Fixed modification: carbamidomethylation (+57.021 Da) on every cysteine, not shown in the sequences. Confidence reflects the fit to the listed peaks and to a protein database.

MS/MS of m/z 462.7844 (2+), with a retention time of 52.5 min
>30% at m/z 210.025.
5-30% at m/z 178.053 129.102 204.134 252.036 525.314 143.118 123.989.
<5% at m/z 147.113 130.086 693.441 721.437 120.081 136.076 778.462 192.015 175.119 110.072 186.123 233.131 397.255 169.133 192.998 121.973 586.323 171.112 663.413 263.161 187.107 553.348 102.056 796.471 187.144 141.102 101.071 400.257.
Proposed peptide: [Formyl]-VLRQPVGK
Confidence in the match: fairly confident, 85%
Other contenders: another sequence or form - doubtful, 15%
Mods: formylation on the N-terminus; Formula: C41H73N13O11; Calculated mass: 923.5553 Da; Precursor error: -1.1 ppm; Explained intensity: 26%; Cleavages seen: 4 of 7; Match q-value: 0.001; Protein: Amine oxidase [flavin-containing] B (Maob, Q8BW75); Observed mass: 923.554 Da; Order not fixed by the main ion series: V1-R3, P5-V6
Labelled peaks:
101.071	immonium Q
129.102	y1-H2O+
130.086	y1-NH3+
147.113	y1+
186.123	y2-H2O+
187.107	y2-NH3+
204.134	y2+
263.161	b4++
397.255	b3+
400.257	y4+
525.314	b4+
693.441	a6+
721.437	b6+
778.462	b7+

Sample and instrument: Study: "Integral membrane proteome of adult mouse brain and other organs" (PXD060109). The sample was taken from Mus musculus. Sample details: genotype: wild type; material: heart; extract: integral membrane fraction (carbonate-extracted); time: adult. Proteins were cut into peptides with trypsin.